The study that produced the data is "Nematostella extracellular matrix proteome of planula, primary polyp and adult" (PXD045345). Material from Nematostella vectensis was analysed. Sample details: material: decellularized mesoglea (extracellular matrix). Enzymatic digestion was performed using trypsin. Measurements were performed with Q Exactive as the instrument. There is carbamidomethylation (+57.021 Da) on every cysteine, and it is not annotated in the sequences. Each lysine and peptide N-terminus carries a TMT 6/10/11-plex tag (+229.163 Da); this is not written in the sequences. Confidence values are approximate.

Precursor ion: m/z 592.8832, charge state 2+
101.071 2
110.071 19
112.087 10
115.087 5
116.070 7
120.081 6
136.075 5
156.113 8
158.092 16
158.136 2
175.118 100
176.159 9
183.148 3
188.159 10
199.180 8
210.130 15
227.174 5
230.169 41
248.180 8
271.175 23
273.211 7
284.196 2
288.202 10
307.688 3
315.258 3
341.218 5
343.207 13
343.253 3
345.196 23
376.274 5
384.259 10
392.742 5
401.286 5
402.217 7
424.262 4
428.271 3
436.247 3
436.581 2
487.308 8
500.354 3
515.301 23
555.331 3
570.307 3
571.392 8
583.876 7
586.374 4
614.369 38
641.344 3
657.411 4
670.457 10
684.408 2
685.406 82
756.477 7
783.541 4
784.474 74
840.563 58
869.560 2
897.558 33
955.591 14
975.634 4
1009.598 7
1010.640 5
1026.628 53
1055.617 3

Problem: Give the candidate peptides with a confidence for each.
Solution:
1) DGLVAVLLR, probability 0.99

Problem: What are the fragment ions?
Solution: immonium R-NH3 (112.087), y_1-NH3 (158.092), y_1 (175.118), int(LL-CO) (199.180), int(LL) (227.174), intact tag (230.169), y_2-NH3 (271.175), int(LVA) (284.196), y_2 (288.202), int(GLVA) (341.218), b_1 (345.196), y_3-NH3 (384.259), y_3 (401.286), b_2 (402.217), a_3 (487.308), y_4 (500.354), b_3 (515.301), y_5 (571.392), prec-H2O 2+ (583.876), a_4 (586.374), b_4 (614.369), a_5 (657.411), y_6 (670.457), b_5 (685.406), a_6 (756.477), y_7 (783.541), b_6 (784.474), y_8 (840.563), a_7 (869.560), b_7 (897.558), b_8 (1010.640)

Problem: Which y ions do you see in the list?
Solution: y1, y2, y3, y4, y5, y6, y7 and y8.

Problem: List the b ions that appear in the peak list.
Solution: b1, b2, b3, b4, b5, b6, b7 and b8.

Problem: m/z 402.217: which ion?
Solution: m/z 402.217 is labelled b_2, which refers to the first 2 residues (DG), charge 1+.

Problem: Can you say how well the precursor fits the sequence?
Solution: From the calculated m/z, 592.8819, an error of +2.3 ppm follows.